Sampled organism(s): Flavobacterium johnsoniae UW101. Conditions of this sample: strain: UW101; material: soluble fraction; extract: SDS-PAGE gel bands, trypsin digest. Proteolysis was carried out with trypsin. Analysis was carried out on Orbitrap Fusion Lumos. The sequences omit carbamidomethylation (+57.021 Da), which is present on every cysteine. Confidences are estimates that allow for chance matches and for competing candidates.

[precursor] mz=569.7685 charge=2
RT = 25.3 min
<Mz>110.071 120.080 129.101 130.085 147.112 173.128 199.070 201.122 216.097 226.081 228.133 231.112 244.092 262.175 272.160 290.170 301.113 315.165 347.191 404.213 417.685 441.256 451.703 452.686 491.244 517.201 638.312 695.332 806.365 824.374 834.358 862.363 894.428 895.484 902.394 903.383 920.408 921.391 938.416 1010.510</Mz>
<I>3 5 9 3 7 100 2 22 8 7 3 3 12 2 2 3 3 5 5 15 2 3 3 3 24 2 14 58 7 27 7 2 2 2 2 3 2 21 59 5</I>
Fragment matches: immonium F 120.080, y1-H2O 129.101, y1-NH3 130.085, y1 147.112, a2 173.128, b2 201.122, NE-CO internal 216.097, NE-H2O internal 226.081, LN internal 228.133, NE internal 244.092, y2-H2O 272.160, y2 290.170, NEG internal 301.113, b3 315.165, y3 347.191, y4 404.213, y5 491.244, y6 638.312, y7 695.332, y8-H2O 806.365, y8 824.374, y9-H2O 920.408, y9-NH3 921.391, y9 938.416
Candidate: SLNEGFSGGE[+14.0157]K
Confidence in the match: good, 90%
Also possible: none
Molecular formula: C48H75N13O19; Calculated mass: 1137.5302 Da; Error: -6.8 ppm; Intensity explained: 90%; Bond coverage: 9 of 10; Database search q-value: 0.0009; Species: Flavobacterium johnsoniae